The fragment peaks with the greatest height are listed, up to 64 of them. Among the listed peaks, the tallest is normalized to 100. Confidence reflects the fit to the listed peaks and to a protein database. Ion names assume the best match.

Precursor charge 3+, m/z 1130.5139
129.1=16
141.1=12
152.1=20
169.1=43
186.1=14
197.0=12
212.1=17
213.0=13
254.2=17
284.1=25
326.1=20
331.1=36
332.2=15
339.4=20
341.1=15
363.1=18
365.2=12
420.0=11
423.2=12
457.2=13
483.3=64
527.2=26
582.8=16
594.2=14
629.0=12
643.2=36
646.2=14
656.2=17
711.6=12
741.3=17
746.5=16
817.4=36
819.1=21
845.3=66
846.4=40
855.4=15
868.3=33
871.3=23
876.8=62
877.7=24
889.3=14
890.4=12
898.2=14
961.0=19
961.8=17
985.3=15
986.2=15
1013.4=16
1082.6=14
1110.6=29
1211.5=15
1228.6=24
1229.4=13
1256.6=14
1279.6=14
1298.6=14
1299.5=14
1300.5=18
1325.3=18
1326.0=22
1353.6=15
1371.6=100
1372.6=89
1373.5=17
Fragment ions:
m/z 331.1: y3
m/z 741.3: y7
m/z 483.3: b5
m/z 339.4: b7++
m/z 845.3: b9
m/z 423.2: b9++
m/z 1013.4: b11
m/z 1256.6: b14
m/z 629.0: b14++
m/z 1371.6: b15
m/z 819.1: b18++
m/z 868.3: b19++
m/z 1325.3: b27++
m/z 129.1: y1-H2O
m/z 457.2: y5-H3PO4
m/z 643.2: y7-H3PO4
m/z 855.4: y9-H3PO4
m/z 1211.5: y12-H3PO4
m/z 1298.6: y13-H3PO4
m/z 876.8: y17-H3PO4++
m/z 141.1: b2-H2O
m/z 212.1: b3-H2O
m/z 1110.6: b12-H2O
m/z 1228.6: a14
m/z 1082.6: y11-H3PO4 or y22-H3PO4++
m/z 1353.6: b28++ or b15-H2O
m/z 846.4: b9 13C
m/z 1372.6: b15 13C
Peptide call: ASAPRPPPAPADGADPAPVEESEARPDGEGS(+79.97)PSK
Conf.: 98%
Alternative assignments: none found
Modified residues: phosphorylation on S31
Molecular formula: C139H218N41O56P
Precursor mass error: -0.3 ppm
Neutral mass: 3388.520 Da

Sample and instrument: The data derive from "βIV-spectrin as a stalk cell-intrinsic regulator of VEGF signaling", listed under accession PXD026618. The analysed material came from Mus musculus. Sample details: material: endothelial cells; extract: phosphopeptide enrichment, TiO2. Note that the instrument was Orbitrap Fusion Lumos. Fragment masses are of low resolution, good to about 0.5 m/z.